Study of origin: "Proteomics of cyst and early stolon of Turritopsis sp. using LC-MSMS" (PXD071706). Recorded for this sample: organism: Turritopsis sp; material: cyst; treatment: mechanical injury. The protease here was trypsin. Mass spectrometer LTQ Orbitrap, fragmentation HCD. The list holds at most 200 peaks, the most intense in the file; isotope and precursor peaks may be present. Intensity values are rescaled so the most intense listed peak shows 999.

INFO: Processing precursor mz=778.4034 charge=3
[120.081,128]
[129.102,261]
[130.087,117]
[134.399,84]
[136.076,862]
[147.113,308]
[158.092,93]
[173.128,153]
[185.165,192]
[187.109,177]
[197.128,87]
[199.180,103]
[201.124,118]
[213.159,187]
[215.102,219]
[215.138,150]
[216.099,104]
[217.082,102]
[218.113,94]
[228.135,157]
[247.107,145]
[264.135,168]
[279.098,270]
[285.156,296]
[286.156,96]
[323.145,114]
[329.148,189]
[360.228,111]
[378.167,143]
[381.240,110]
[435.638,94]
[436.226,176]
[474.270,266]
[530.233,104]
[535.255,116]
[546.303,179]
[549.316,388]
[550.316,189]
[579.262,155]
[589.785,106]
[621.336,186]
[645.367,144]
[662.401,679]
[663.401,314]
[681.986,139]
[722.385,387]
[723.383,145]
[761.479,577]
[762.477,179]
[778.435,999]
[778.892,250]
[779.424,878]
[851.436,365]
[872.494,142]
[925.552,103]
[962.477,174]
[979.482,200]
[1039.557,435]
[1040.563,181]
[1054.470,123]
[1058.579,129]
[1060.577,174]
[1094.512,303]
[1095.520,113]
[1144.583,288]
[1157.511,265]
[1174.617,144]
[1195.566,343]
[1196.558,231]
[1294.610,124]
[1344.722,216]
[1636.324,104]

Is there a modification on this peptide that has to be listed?
No.

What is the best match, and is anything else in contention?
GAHGIIIVYDVTDQETFNNVK [99%]

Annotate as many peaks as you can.
120.08: Imm-F | 129.10: y1-H2O | 130.09: y1-NH3 | 136.08: Imm-Y | 147.11: y1 | 173.13: internal-VT-CO | 185.17: internal-IV-CO | 187.11: internal-DV-CO | 201.12: internal-VT | 213.16: internal-IV | 215.10: internal-DV | 217.08: internal-TD | 279.10: internal-YD | 323.15: b4 | 360.23: y3 | 378.17: internal-VYD | 381.24: b8^2 | 436.23: b5 | 474.27: y4 | 549.32: b6 | 550.32: b6 iso1 | 621.34: y5 | 662.40: b7 | 663.40: b7 iso1 | 722.39: y6 | 723.38: y6 iso1 | 761.48: b8 | 762.48: b8 iso1 | 851.44: y7 | 962.48: y8-NH3 | 979.48: y8 | 1039.56: b10 | 1040.56: b10 iso1 | 1094.51: y9 | 1095.52: y9 iso1 | 1195.57: y10 | 1294.61: y11

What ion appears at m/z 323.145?
What appears at m/z 323.145 is b4, namely the first 4 residues (GAHG), charge 1+.

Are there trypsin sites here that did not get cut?
No missed sites.

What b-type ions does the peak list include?
b4, b5, b6, b7, b8 and b10.

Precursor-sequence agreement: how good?
From the calculated m/z, 778.3973, an error of +7.9 ppm follows.